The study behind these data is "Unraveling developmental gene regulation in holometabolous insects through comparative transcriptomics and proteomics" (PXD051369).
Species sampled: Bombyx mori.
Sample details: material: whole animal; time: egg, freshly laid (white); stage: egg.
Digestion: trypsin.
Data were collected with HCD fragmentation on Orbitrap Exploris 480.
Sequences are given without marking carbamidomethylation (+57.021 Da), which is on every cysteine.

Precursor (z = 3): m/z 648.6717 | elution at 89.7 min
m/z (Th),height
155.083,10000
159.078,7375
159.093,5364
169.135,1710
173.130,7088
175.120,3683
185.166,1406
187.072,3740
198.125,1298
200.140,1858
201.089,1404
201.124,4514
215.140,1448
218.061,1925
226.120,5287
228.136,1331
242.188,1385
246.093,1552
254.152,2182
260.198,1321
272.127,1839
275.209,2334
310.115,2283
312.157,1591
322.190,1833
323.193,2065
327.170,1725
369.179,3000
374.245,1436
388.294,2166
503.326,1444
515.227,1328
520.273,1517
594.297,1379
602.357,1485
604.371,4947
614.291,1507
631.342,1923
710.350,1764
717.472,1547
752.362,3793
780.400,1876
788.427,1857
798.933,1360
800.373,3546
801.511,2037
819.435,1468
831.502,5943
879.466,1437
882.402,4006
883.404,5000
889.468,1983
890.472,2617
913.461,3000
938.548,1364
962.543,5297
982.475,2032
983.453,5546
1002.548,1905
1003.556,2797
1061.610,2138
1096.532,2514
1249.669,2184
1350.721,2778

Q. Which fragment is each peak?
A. 275.209 = y(2) +KK; 388.294 = y(3) +L; 503.326 = y(4) +D; 604.371 = y(5) +T; 831.502 = y(7) +NI; 962.543 = y(8) +M; 1061.610 = y(9) +V; 1249.669 = y(11) +GM; 1350.721 = y(12) +T; 788.427 = y(14)^2 +PQ; 155.083 = b(2) +GP; 254.152 = b(3) +V; 369.179 = b(4) +D; 594.297 = b(6) +PQ; 752.362 = b(8) +TG; 883.404 = b(9) +M; 982.475 = b(10) +V; 312.157 = PVD internal; 327.170 = PQT internal

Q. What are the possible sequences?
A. {"GPVDPQTGMVMNITDLKK": 0.98}

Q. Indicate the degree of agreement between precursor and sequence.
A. The deviation from the calculated m/z of 648.6691 is +3.9 ppm.

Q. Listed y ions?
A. y2, y3, y4, y5, y7, y8, y9, y11, y12 and y14.

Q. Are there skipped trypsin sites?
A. Uncut after K17; total 1.